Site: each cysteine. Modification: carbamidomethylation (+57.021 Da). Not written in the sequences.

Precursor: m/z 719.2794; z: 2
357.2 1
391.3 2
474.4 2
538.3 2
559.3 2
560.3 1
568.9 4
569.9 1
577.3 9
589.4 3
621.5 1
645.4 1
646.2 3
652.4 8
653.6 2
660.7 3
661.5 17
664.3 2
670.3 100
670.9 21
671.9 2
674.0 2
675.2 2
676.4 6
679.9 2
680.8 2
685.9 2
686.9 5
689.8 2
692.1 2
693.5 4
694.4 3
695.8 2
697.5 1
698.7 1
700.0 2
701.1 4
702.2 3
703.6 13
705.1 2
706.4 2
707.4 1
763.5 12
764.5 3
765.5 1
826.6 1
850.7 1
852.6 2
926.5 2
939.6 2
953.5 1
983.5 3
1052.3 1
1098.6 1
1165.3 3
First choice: GS[Phospho]DDGYSSDSVLR
Certainty: firm
Bonds covered: 4 of 12
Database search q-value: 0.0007
Observed mass: 1436.544 Da
Peak assignments:
357.2 1 = b4-H3PO4
391.3 2 = n/a
474.4 2 = n/a
538.3 2 = n/a
559.3 2 = n/a
560.3 1 = n/a
568.9 4 = n/a
569.9 1 = n/a
577.3 9 = b6-H3PO4
589.4 3 = y5
621.5 1 = n/a
645.4 1 = n/a
646.2 3 = n/a
652.4 8 = n/a
653.6 2 = n/a
660.7 3 = n/a
661.5 17 = n/a
664.3 2 = b7-H3PO4
670.3 100 = parent-H3PO4²⁺
670.9 21 = n/a
671.9 2 = n/a
674.0 2 = n/a
675.2 2 = n/a
676.4 6 = y6
679.9 2 = n/a
680.8 2 = n/a
685.9 2 = n/a
686.9 5 = n/a
689.8 2 = n/a
692.1 2 = n/a
693.5 4 = n/a
694.4 3 = n/a
695.8 2 = n/a
697.5 1 = n/a
698.7 1 = n/a
700.0 2 = n/a
701.1 4 = n/a
702.2 3 = n/a
703.6 13 = n/a
705.1 2 = n/a
706.4 2 = n/a
707.4 1 = n/a
763.5 12 = y7
764.5 3 = y7 iso1
765.5 1 = n/a
826.6 1 = n/a
850.7 1 = n/a
852.6 2 = n/a
926.5 2 = n/a
939.6 2 = n/a
953.5 1 = n/a
983.5 3 = y9
1052.3 1 = n/a
1098.6 1 = n/a
1165.3 3 = b12-H3PO4

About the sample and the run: The sample comes from Arabidopsis thaliana. The study asks how blue light activates the plasma membrane H+-ATPase in Arabidopsis guard cells. Guard cell protoplasts pre-illuminated with red light were given a blue light pulse and sampled before and at timepoints after the pulse for phosphoproteome analysis. Site-directed mutants of AHA1 phosphosites were used to test function. Conditions of this sample: material: guard cell protoplasts; extract: phosphopeptides (HAMMOC enrichment). Protein digestion was performed with trypsin. Run on LTQ Orbitrap. Low-resolution MS/MS; allow 0.5 m/z on fragment masses.